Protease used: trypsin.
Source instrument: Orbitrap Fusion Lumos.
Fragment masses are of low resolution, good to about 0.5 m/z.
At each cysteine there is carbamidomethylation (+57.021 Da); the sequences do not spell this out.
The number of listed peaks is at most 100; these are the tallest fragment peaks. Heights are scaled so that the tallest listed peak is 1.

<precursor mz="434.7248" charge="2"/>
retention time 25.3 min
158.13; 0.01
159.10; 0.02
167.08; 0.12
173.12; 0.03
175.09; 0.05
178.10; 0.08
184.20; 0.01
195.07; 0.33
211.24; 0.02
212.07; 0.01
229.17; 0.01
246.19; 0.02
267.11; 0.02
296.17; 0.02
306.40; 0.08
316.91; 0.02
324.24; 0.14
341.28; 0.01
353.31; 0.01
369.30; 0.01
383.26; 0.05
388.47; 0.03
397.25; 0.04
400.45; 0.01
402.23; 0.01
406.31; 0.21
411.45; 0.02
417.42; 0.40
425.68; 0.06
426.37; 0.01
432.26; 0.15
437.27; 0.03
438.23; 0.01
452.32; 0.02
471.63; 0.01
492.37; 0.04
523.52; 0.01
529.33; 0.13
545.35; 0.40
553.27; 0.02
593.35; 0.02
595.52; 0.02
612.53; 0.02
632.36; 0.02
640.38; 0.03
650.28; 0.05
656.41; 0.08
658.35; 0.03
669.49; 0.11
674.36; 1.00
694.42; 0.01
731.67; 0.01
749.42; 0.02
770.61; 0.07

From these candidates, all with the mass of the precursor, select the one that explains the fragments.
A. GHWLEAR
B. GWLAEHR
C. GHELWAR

GHELWAR, labeled C.

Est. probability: 99%
Explained peaks:
m/z 175.09: y1
m/z 246.19: y2
m/z 432.26: y3
m/z 545.35: y4
m/z 674.36: y5
m/z 406.31: y6^2
m/z 195.07: b2
m/z 324.24: b3
m/z 437.27: b4
m/z 656.41: y5-H2O
m/z 397.25: y6-H2O^2
m/z 178.10: b2-NH3
m/z 167.08: a2
m/z 425.68: precursor-H2O^2
m/z 438.23: b4 isotope